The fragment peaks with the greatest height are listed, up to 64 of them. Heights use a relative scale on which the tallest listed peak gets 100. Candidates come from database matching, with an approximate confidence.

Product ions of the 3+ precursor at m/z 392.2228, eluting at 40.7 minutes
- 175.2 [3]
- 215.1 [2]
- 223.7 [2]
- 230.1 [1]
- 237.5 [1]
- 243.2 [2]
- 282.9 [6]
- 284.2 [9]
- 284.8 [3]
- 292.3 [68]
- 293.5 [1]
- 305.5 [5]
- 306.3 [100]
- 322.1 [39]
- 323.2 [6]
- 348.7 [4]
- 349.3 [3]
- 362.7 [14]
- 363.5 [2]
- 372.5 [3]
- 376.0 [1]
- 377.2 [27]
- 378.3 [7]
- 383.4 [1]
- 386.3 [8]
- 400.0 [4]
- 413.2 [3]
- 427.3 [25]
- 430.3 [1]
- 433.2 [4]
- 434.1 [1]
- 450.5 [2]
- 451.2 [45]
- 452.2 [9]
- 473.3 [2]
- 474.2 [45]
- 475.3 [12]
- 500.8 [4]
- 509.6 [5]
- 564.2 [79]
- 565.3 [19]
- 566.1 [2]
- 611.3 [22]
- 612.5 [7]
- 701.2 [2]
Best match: [TMT6plex]-FPHLEFR (prob. 0.99)
Calculated monoisotopic mass: 1173.6498 Da; Explained intensity: 77%; Cleavages seen: 6 of 6; Source protein: Porphobilinogen deaminase (HMBS, P08397); Taxon: Homo sapiens; Neutral mass: 1173.647 Da; Order taken from the database: none
Fragment assignments:
- 175.2 [3] (y_1)
- 215.1 [2] (?)
- 223.7 [2] (?)
- 230.1 [1] (?)
- 237.5 [1] (?)
- 243.2 [2] (?)
- 282.9 [6] (y_4++)
- 284.2 [9] (?)
- 284.8 [3] (?)
- 292.3 [68] (?)
- 293.5 [1] (?)
- 305.5 [5] (?)
- 306.3 [100] (b_3++)
- 322.1 [39] (y_2)
- 323.2 [6] (?)
- 348.7 [4] (?)
- 349.3 [3] (?)
- 362.7 [14] (b_4++)
- 363.5 [2] (?)
- 372.5 [3] (?)
- 376.0 [1] (?)
- 377.2 [27] (b_1)
- 378.3 [7] (b_1 M+1)
- 383.4 [1] (?)
- 386.3 [8] (parent-H2O+++)
- 400.0 [4] (?)
- 413.2 [3] (?)
- 427.3 [25] (b_5++)
- 430.3 [1] (?)
- 433.2 [4] (y_3-H2O)
- 434.1 [1] (y_3-H2O M+1)
- 450.5 [2] (?)
- 451.2 [45] (y_3)
- 452.2 [9] (y_3 M+1)
- 473.3 [2] (?)
- 474.2 [45] (b_2)
- 475.3 [12] (b_2 M+1)
- 500.8 [4] (b_6++)
- 509.6 [5] (?)
- 564.2 [79] (y_4)
- 565.3 [19] (y_4 M+1)
- 566.1 [2] (?)
- 611.3 [22] (b_3)
- 612.5 [7] (?)
- 701.2 [2] (?)

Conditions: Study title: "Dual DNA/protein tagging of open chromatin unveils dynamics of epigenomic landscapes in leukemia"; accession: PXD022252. The sample was prepared from Homo sapiens. Proteins were proteolysed with trypsin. Fragment spectra were generated by CID and measured on LTQ Orbitrap. Fragment masses are of low resolution, good to about 0.5 m/z.